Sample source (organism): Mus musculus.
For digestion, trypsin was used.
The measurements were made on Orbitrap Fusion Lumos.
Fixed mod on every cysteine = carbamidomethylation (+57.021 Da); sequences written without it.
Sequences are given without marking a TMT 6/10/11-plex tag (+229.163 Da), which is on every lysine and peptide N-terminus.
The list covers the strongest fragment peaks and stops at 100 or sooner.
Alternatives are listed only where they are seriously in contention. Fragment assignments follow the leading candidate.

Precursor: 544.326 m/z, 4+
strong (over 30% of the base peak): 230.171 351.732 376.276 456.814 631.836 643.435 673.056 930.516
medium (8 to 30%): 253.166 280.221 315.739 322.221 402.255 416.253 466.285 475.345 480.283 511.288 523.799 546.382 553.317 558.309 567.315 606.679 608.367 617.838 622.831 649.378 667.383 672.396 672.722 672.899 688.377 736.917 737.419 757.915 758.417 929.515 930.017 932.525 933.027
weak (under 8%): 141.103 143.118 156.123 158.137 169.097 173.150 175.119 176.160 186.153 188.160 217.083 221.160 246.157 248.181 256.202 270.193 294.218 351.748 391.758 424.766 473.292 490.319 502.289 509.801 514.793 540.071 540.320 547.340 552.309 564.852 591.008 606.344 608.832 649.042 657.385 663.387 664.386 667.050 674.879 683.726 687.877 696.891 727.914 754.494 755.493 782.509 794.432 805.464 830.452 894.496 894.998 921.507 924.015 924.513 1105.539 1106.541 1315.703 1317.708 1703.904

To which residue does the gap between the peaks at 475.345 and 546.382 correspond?
The gap equals 71.037 and corresponds to alanine (A), which has a residue mass of 71.037.

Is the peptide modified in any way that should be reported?
No, nothing to report.

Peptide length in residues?
13 amino acid residues.

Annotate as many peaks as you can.
- y1, 376.276
- y2, 475.345
- y3, 546.382
- y4, 643.435
- y4++, 322.221
- y6++, 456.814
- y8++, 564.852
- y9++, 608.367
- y10++, 672.396
- y11++, 736.917
- y12++, 794.432
- b1++, 294.218
- b2++, 351.732
- b3++, 416.253
- b4++, 480.283
- b5++, 523.799
- b6++, 567.315
- b7++, 631.836
- b8++, 688.377
- b9+++, 511.288
- y5-NH3, 782.509
- y5-NH3++, 391.758
- y10-H2O++, 663.387
- y11-H2O++, 727.914
- b5-H2O++, 514.793
- b6-H2O++, 558.309
- b7-H2O++, 622.831
- b9-NH3++, 757.915
- p-NH3++++, 540.071
- int(PA-CO), 141.103
- int(PA), 169.097
- int(SE), 217.083
- int(LR), 270.193
- tag ion, 230.171
- p-NH3++++ M+1, 540.320
- y10++ M+1, 672.899
- y11++ M+1, 737.419
- b9-NH3++ M+1, 758.417

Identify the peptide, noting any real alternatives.
KDEQSSELRPAVK
Match probability: 99%
Alternative assignments: -

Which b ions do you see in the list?
b1, b2, b3, b4, b5, b6, b7, b8 and b9.

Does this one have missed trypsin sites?
1; cleavage was missed after K1.

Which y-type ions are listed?
y1, y2, y3, y4, y6, y8, y9, y10, y11 and y12.

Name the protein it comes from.
Myelin protein P0 (Mpz, A0A5F8MPM4), residues 279 to 291.